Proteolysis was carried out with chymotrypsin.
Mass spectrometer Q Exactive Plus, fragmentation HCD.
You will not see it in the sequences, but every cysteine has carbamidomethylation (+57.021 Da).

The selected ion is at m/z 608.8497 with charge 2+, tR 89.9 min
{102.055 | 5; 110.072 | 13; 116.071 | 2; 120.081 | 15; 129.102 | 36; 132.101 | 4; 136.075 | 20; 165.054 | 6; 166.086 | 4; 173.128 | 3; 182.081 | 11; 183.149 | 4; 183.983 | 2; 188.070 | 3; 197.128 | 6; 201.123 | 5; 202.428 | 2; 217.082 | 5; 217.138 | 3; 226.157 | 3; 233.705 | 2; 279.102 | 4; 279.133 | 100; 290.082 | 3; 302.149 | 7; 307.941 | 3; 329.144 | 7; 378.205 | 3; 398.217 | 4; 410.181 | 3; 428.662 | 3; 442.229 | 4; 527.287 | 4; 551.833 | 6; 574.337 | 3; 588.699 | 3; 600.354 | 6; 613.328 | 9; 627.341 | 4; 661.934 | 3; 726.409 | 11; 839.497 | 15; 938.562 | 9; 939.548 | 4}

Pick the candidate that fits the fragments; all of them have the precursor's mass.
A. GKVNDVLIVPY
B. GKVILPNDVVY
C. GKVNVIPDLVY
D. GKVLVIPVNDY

Candidate A.

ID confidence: 99%
Interpreted peaks:
m/z 136.075: immonium Y
m/z 182.081: y1
m/z 197.128: VP internal
m/z 279.133: y2
m/z 329.144: VND internal
m/z 378.205: y3
m/z 442.229: NDVL internal
m/z 613.328: b6
m/z 726.409: b7
m/z 839.497: b8
m/z 938.562: b9